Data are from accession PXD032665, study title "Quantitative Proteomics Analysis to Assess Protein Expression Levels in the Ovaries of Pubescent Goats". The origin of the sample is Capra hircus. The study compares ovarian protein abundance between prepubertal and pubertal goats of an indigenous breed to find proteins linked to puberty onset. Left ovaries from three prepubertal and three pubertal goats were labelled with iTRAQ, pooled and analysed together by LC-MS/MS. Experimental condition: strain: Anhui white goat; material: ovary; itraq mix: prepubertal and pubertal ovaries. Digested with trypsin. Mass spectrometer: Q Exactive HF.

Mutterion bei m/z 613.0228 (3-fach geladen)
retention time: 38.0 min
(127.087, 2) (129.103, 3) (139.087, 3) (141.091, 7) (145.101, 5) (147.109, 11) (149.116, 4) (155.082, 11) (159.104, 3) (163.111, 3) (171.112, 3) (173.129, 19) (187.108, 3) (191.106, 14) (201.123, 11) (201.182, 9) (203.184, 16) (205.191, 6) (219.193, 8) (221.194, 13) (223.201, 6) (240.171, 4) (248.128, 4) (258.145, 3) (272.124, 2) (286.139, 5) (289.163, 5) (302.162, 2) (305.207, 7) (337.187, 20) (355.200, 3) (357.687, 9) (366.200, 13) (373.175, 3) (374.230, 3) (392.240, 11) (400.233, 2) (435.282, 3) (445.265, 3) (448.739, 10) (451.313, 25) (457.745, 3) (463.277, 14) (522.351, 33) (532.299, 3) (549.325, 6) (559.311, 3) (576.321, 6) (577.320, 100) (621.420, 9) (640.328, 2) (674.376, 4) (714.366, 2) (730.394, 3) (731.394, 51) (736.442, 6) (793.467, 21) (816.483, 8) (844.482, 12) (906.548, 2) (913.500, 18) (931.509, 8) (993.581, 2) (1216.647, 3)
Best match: [iTRAQ8plex]-SANPGISIGDVAK[iTRAQ8plex] (99%)
Modified residues: an iTRAQ 8-plex tag on the N-terminus and an iTRAQ 8-plex tag on K13; Molecular formula: C66[13C]14H137N21[15N]2O25; Theoretical neutral mass: 1836.0566 Da; Error: -5.5 ppm; Backbone bonds with an ion: 12 of 12; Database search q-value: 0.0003; Organism: Capra hircus; Neutral mass: 1836.047 Da; Order not shown by the fragments: none
Ion assignments:
(127.087, 2) [internal PG-28] (129.103, 3) [?] (139.087, 3) [?] (141.091, 7) [?] (145.101, 5) [?] (147.109, 11) [?] (149.116, 4) [?] (155.082, 11) [internal PG] (159.104, 3) [?] (163.111, 3) [?] (171.112, 3) [internal GI] (173.129, 19) [internal IS-28] (187.108, 3) [?] (191.106, 14) [?] (201.123, 11) [internal IS] (201.182, 9) [?] (203.184, 16) [?] (205.191, 6) [?] (219.193, 8) [?] (221.194, 13) [?] (223.201, 6) [?] (240.171, 4) [?] (248.128, 4) [?] (258.145, 3) [internal GIS] (272.124, 2) [internal GDV] (286.139, 5) [internal IGD] (289.163, 5) [?] (302.162, 2) [?] (305.207, 7) [?] (337.187, 20) [?] (355.200, 3) [?] (357.687, 9) [?] (366.200, 13) [?] (373.175, 3) [?] (374.230, 3) [?] (392.240, 11) [b1] (400.233, 2) [?] (435.282, 3) [a2] (445.265, 3) [b2-18] (448.739, 10) [?] (451.313, 25) [y1] (457.745, 3) [?] (463.277, 14) [b2] (522.351, 33) [y2] (532.299, 3) [?] (549.325, 6) [a3] (559.311, 3) [b3-18] (576.321, 6) [?] (577.320, 100) [b3] (621.420, 9) [y3] (640.328, 2) [?] (674.376, 4) [b4] (714.366, 2) [b5-17] (730.394, 3) [?] (731.394, 51) [b5] (736.442, 6) [y4] (793.467, 21) [y5] (816.483, 8) [a6] (844.482, 12) [b6] (906.548, 2) [y6] (913.500, 18) [b7-18] (931.509, 8) [b7] (993.581, 2) [y7] (1216.647, 3) [b10]